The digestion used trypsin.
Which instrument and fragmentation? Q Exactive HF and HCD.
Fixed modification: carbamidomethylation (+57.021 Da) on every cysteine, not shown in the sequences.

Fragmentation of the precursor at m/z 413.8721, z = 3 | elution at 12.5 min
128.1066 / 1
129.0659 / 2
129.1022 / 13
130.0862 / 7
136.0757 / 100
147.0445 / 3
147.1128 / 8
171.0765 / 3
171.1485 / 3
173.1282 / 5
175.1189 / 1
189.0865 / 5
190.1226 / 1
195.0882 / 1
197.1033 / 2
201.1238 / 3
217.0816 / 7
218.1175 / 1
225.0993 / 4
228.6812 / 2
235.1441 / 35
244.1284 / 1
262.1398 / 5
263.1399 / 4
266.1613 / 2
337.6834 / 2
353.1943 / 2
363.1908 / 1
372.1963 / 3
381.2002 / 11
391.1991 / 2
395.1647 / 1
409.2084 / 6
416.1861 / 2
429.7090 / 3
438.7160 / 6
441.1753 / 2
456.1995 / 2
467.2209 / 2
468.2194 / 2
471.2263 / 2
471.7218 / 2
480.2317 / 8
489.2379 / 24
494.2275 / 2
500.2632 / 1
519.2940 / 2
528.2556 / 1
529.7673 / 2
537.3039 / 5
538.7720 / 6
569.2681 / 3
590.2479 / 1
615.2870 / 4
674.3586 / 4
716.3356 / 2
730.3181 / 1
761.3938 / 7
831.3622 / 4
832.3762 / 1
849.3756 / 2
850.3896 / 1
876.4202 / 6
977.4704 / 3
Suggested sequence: YVTDSHKFDK
Match probability: 0.99
Molecular formula: C56H82N14O18
Theoretical neutral mass: 1238.5932 Da
Intensity explained: 86%
Neutral mass: 1238.594 Da
Cleavage: one end was not made by the enzyme
Order not fixed by the main ion series: none
Matched peaks:
y1: 147.1128
y2: 262.1398
y3: 409.2084
y4: 537.3039
y5: 674.3586
y5^2: 337.6834
y6: 761.3938
y6^2: 381.2002
y7: 876.4202
y7^2: 438.7160
y8: 977.4704
y8^2: 489.2379
y9^2: 538.7720
b2: 263.1399
y1-H2O: 129.1022
y1-NH3: 130.0862
y2-H2O: 244.1284
y3-H2O: 391.1991
y4-H2O: 519.2940
y6-H2O^2: 372.1963
y7-H2O^2: 429.7090
y8-H2O^2: 480.2317
y9-H2O^2: 529.7673
a2: 235.1441
internal VT-CO: 173.1282
internal TD-CO: 189.0865
internal SH-CO: 197.1033
internal VT: 201.1238
internal TD: 217.0816
internal SH: 225.0993
internal HK: 266.1613
internal SHK: 353.1943
internal TDSH: 441.1753
internal DSHK: 468.2194
internal SHKF: 500.2632
internal HKFD: 528.2556
Imm-Y: 136.0757